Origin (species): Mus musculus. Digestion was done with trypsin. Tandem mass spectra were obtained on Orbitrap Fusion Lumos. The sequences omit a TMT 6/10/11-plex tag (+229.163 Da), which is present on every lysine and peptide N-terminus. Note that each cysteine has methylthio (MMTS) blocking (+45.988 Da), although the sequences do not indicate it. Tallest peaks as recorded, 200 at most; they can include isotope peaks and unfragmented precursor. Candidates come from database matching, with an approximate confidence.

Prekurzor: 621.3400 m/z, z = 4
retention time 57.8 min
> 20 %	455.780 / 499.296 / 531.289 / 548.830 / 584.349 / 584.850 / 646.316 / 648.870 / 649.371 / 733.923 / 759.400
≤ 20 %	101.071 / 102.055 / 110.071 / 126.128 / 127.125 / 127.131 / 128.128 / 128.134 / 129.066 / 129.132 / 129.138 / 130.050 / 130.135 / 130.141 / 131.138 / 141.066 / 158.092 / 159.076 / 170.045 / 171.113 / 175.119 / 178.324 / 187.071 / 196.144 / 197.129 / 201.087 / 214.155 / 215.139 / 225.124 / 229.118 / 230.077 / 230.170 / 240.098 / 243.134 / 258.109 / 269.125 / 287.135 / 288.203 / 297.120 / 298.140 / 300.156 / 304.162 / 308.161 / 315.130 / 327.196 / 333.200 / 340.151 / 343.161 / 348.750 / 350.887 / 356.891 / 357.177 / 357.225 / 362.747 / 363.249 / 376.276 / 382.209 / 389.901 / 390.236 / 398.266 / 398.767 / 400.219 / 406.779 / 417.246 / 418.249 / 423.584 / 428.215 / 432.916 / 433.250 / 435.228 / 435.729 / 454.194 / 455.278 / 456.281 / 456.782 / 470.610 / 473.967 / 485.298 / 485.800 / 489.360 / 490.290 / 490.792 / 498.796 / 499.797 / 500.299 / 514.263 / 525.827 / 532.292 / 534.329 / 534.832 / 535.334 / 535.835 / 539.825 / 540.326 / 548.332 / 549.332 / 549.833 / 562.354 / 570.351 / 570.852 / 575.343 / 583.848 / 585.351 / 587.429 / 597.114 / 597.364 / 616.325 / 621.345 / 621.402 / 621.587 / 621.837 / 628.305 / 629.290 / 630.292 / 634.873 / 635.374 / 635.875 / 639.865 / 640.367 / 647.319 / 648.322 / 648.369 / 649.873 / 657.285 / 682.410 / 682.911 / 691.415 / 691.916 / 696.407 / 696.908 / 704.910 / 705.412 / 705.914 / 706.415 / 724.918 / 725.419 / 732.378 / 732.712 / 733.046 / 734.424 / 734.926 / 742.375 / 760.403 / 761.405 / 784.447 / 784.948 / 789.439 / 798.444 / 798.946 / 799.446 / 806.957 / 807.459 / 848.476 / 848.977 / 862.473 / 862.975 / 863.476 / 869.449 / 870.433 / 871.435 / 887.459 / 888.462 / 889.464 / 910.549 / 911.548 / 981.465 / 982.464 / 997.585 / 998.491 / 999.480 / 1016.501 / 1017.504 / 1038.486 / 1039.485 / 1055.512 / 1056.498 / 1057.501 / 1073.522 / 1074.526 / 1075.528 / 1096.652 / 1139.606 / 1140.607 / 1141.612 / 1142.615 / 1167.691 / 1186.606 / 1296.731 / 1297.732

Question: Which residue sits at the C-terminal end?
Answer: That is arginine (R).

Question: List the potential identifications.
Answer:
#1 KHADSVAELGEQIDNLQ[Deamidated]R (0.99)

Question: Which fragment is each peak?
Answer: [(101.07, "imm. Q"), (102.06, "imm. E"), (110.07, "imm. H"), (126.13, "tag reporter"), (127.13, "tag reporter"), (127.13, "tag reporter"), (128.13, "tag reporter"), (128.13, "tag reporter"), (129.13, "tag reporter"), (129.14, "tag reporter"), (130.14, "tag reporter"), (130.14, "tag reporter"), (131.14, "tag reporter"), (158.09, "y1-NH3"), (159.08, "AD-CO internal"), (171.11, "VA internal"), (175.12, "y1"), (187.07, "AD internal"), (201.09, "AE internal"), (215.14, "EL-CO internal"), (225.12, "EL-H2O internal"), (229.12, "ID internal"), (230.08, "DN internal"), (230.17, "cleaved tag"), (240.10, "EQ-H2O internal"), (243.13, "EL internal"), (258.11, "EQ internal"), (287.14, "y2-NH3"), (297.12, "GEQ-H2O internal"), (300.16, "VAE internal"), (304.16, "y2"), (315.13, "GEQ internal"), (333.20, "b5+++"), (343.16, "IDN internal"), (357.18, "QID internal"), (362.75, "b2++"), (363.25, "b2++ isotope"), (389.90, "b7+++"), (390.24, "b7+++ isotope"), (398.27, "b3++"), (398.77, "b3++ isotope"), (400.22, "y3-NH3"), (417.25, "y3"), (418.25, "y3 isotope"), (428.22, "LGEQ internal"), (432.92, "b8+++"), (433.25, "b8+++ isotope"), (435.23, "y7-H2O++"), (435.73, "y7-H2O++ isotope"), (455.78, "b4++"), (456.28, "b4++ isotope"), (456.78, "b4++ 2nd isotope"), (470.61, "b9+++"), (490.29, "b5-H2O++"), (490.79, "b5-H2O++ isotope"), (499.30, "b5++"), (499.80, "b5++ isotope"), (500.30, "b5++ 2nd isotope"), (514.26, "y4-NH3"), (531.29, "y4"), (532.29, "y4 isotope"), (539.83, "b6-H2O++"), (540.33, "b6-H2O++ isotope"), (548.83, "b6++"), (549.33, "b6++ isotope"), (549.83, "b6++ 2nd isotope"), (575.34, "b7-H2O++"), (584.35, "b7++"), (584.85, "b7++ isotope"), (585.35, "b7++ 2nd isotope"), (587.43, "b1"), (628.31, "y5-H2O"), (629.29, "y5-NH3"), (630.29, "y5-NH3 isotope"), (639.87, "b8-H2O++"), (640.37, "b8-H2O++ isotope"), (646.32, "y5"), (647.32, "y5 isotope"), (648.32, "y5 2nd isotope"), (648.87, "b8++"), (649.37, "b8++ isotope"), (649.87, "b8++ 2nd isotope"), (696.41, "b9-H2O++"), (696.91, "b9-H2O++ isotope"), (705.41, "b9++"), (705.91, "b9++ isotope"), (706.42, "b9++ 2nd isotope"), (724.92, "b10-H2O++"), (725.42, "b10-H2O++ isotope"), (733.92, "b10++"), (734.42, "b10++ isotope"), (734.93, "b10++ 2nd isotope"), (742.38, "y6-NH3"), (759.40, "y6"), (760.40, "y6 isotope"), (761.41, "y6 2nd isotope"), (789.44, "b11-H2O++"), (798.44, "b11++"), (798.95, "b11++ isotope"), (799.45, "b11++ 2nd isotope"), (862.47, "b12++"), (862.98, "b12++ isotope"), (863.48, "b12++ 2nd isotope"), (869.45, "y7-H2O"), (870.43, "y7-NH3"), (871.44, "y7-NH3 isotope"), (887.46, "y7"), (888.46, "y7 isotope"), (889.46, "y7 2nd isotope"), (910.55, "b4"), (911.55, "b4 isotope"), (997.59, "b5"), (998.49, "y8-H2O"), (999.48, "y8-NH3"), (1016.50, "y8"), (1017.50, "y8 isotope"), (1055.51, "y9-H2O"), (1056.50, "y9-NH3"), (1057.50, "y9-NH3 isotope"), (1073.52, "y9"), (1074.53, "y9 isotope"), (1075.53, "y9 2nd isotope"), (1096.65, "b6"), (1167.69, "b7"), (1186.61, "y10"), (1296.73, "b8"), (1297.73, "b8 isotope")]

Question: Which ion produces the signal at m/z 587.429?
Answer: For m/z 587.429, the assignment is b1: the first residue (K), charge 1+.